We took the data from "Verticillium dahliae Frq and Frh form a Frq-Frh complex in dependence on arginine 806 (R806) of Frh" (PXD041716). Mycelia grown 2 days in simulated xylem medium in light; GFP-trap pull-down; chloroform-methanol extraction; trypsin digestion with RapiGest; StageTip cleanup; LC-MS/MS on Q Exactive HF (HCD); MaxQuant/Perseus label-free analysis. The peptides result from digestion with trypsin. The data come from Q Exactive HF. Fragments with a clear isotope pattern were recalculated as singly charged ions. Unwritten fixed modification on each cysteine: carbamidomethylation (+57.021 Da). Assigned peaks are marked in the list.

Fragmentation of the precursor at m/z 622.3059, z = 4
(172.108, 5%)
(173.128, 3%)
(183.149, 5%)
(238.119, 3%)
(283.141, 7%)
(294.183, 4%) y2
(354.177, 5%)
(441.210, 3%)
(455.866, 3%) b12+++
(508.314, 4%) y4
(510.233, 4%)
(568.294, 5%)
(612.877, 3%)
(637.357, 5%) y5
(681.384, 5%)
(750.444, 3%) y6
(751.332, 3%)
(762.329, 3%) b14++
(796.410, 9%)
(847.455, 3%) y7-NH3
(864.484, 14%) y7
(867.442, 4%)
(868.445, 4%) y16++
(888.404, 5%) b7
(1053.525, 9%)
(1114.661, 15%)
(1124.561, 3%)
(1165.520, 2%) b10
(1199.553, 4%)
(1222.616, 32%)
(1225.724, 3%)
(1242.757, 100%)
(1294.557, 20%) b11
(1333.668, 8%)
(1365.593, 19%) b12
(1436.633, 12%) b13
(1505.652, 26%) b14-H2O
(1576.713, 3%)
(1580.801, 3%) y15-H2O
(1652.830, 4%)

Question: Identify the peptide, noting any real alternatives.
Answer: HIDRNDHYGGEAASVNLETLFK
Confidence in the match: 0.99

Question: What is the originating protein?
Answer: Rab GDP dissociation inhibitor (BJF96_g142, A0A2J8CHB7), residues 35 to 56.

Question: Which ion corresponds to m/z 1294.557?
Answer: m/z 1294.557: b11, the first 11 residues (HIDRNDHYGGE), charge 1+.